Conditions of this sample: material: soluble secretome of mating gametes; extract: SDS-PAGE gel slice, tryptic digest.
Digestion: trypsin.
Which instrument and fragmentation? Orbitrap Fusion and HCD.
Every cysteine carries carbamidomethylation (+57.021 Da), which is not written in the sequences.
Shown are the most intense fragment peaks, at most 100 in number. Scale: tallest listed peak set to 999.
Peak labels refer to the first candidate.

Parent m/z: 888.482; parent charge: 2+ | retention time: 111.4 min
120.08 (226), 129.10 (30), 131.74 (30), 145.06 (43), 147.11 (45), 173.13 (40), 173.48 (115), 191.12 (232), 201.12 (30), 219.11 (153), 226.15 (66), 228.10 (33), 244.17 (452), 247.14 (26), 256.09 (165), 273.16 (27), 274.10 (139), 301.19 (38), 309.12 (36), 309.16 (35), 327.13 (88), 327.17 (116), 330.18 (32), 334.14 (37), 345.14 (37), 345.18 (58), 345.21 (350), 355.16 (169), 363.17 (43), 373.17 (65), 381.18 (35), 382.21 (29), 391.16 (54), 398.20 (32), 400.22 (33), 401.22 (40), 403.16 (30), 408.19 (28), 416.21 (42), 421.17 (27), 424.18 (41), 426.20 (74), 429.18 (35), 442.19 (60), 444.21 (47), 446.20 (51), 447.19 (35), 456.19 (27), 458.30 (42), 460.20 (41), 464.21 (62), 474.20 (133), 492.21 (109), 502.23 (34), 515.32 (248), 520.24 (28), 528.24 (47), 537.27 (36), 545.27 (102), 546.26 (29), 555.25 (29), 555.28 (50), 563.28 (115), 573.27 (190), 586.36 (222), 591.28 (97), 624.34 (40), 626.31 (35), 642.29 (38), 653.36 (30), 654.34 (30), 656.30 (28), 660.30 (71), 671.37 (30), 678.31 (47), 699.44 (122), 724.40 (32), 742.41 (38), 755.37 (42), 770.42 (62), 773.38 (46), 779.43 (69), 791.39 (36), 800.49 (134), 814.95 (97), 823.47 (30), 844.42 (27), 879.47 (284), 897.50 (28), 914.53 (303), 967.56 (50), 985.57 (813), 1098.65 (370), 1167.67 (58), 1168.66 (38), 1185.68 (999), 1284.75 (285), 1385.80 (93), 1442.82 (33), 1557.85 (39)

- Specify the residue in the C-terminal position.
  Lysine (K)

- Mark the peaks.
  y1 147.11; y2 244.17; y3 345.21; y4 458.30; y5 515.32; y6 586.36; y7 699.44; y8 800.49; y9 914.53; y10 985.57; y11 1098.65; y12 1185.68; y13 1284.75; y14 1385.80; y15 1442.82; y16 1557.85; y16^2 779.43; y17^2 814.95; b2 219.11; b3 334.14; b4 391.16; b5 492.21; b6 591.28; b7 678.31; b8 791.39; y1-H2O 129.10; y2-H2O 226.15; y9-NH3 897.50; y10-H2O 967.56; y12-H2O 1167.67; y12-NH3 1168.66; y16-H2O^2 770.42; b5-H2O 474.20; b6-H2O 573.27; b7-H2O 660.30; b8-H2O 773.38; b9-H2O 844.42; a2 191.12; a4 363.17; a5 464.21; a6 563.28; precursor-H2O^2 879.47; int. TV-CO 173.13; int. TV 201.12; int. N(deam)GT-H2O 256.09; int. N(deam)GT 274.10; int. AN(deam)GT 345.14; int. GTVS 345.18; int. N(deam)GTV 373.17; int. IANT 400.22; imm F 120.08

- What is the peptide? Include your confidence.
    FAN(deam)GTVSIANTLAGLTPK (0.99)

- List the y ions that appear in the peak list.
  y1, y2, y3, y4, y5, y6, y7, y8, y9, y10, y11, y12, y13, y14, y15, y16 and y17.

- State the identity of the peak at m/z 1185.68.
  mz=1185.68; ion=y12; description=the last 12 residues (SIANTLAGLTPK), charge 1+